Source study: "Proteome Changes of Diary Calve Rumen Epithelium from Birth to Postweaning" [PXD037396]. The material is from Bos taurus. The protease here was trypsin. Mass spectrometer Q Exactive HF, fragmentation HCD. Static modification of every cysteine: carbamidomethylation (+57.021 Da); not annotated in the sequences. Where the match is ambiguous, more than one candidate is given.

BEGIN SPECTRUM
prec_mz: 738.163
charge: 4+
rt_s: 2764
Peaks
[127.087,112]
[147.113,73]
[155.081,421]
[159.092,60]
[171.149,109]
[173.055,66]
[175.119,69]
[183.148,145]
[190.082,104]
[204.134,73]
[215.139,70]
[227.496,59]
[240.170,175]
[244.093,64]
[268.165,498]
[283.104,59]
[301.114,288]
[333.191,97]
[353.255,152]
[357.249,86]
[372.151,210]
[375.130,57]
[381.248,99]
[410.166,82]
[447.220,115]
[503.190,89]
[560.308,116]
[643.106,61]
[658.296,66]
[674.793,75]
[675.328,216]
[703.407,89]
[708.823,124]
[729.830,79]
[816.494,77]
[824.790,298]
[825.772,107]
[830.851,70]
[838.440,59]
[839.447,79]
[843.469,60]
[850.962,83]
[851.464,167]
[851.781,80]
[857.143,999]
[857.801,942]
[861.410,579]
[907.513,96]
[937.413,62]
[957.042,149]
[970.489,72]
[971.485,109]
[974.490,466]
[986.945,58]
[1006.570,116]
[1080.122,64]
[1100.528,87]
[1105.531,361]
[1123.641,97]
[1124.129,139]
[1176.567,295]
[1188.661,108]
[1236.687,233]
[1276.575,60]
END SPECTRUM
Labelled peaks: 175.119 = y1, 703.407 = y6, 816.494 = y7, 850.962 = y14++, 907.513 = y15++, 957.042 = y16++, 1006.570 = y17++, 1080.122 = y18++, 1123.641 = y19++, 1236.687 = y21++, 824.790 = y21+++, 857.143 = y22+++, 155.081 = b2, 268.165 = b3, 381.248 = b4, 1124.129 = b20++, 127.087 = a2, 240.170 = a3, 353.255 = a4, 851.464 = y14++ isotope
Best hit: GPILPPESFVVLHRPTQHQILTNLSR, 0.99
Modifications: none | Elemental formula: C134H217N39O36 | Theoretical neutral mass: 2948.6348 Da | Bonds covered: 13 of 25 | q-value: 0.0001 | Protein: Procollagen C-endopeptidase enhancer (PCOLCE, A0AAA9S0R0) | Protein positions: 444-469 | Observed mass: 2948.623 Da | Order not shown by the fragments: G1-P2, P6-E7, H13-Q19, L21-S25
Likely co-fragmented peptide: DGQAMLWDLNEGK (2+, m/z 738.84): 147.113 = y1, 173.055 = b2, 204.134 = y2, 301.114 = b3, 372.151 = b4, 447.220 = y4, 503.190 = b5, 560.308 = y5, 675.328 = y6, 861.410 = y7, 974.490 = y8, 1105.531 = y9, 1176.567 = y10